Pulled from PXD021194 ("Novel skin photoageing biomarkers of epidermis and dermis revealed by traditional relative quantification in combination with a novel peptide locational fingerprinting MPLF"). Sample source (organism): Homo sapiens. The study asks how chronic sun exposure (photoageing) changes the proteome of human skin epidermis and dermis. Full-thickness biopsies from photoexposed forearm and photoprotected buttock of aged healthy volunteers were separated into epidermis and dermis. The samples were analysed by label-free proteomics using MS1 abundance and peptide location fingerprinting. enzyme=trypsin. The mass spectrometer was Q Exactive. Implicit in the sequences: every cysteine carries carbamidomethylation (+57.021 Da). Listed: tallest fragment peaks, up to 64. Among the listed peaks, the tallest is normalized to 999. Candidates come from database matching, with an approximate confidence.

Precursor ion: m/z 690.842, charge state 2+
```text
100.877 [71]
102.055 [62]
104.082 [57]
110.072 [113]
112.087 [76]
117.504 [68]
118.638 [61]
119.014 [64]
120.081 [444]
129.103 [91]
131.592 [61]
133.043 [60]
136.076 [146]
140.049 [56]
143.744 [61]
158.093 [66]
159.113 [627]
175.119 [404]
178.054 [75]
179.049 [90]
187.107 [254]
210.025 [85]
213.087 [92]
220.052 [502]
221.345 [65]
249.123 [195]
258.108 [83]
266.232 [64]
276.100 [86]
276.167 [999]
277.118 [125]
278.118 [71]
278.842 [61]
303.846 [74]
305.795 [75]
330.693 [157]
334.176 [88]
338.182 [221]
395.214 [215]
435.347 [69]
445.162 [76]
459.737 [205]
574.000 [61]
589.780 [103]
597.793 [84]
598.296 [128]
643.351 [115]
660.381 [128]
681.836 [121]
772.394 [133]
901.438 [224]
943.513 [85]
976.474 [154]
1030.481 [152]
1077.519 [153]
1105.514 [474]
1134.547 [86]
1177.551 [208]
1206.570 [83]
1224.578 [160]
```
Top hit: SVFEEEVRETR
Confidence: confident
Other candidates: none found
PTMs: none
Chemical formula: C58H93N17O22
Backbone bonds with an ion: 8 of 10
Protein's organism: Homo sapiens
Measured neutral mass: 1379.669 Da
Order not shown by the fragments: S1-V2, V7-R8
Peak annotations:
- imm. E, 102.06
- imm. R-NH3, 112.09
- imm. F, 120.08
- y1-NH3, 158.09
- a2, 159.11
- y1, 175.12
- b2, 187.11
- internal FE-CO, 249.12
- y2, 276.17
- internal FE, 277.12
- y5²⁺, 330.69
- b3, 334.18
- y6²⁺, 395.21
- y7²⁺, 459.74
- y9²⁺, 597.79
- y5-NH3, 643.35
- y5, 660.38
- parent-H2O²⁺, 681.84
- y6-NH3, 772.39
- y7-NH3, 901.44
- b8, 976.47
- y8-NH3, 1030.48
- a9, 1077.52
- b9, 1105.51
- y9-NH3, 1177.55
- b10, 1206.57